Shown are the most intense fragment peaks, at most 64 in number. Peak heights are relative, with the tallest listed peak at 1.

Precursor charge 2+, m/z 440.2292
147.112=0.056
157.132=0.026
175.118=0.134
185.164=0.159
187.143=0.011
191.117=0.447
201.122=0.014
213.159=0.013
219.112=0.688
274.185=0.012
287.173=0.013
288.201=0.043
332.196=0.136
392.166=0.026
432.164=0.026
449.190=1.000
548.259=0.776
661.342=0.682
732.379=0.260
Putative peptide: FALVGC[Carbamidomethyl]GR [0.99]
PTMs: carbamidomethylation on C6
Chemical formula: C38H62N12O10S
Monoisotopic mass: 878.4433 Da
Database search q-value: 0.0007
Peak identities:
ion	m/z
y4	449.190
y5	548.259
b2	219.112
y6	661.342
a2	191.117
y7	732.379
internal LV-CO	185.164
b3	332.196
y1	175.118
y4-NH3	432.164
y3	392.166
internal LV	213.159

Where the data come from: Enzyme used for proteolysis: trypsin. Mass spectrometer used: Q Exactive.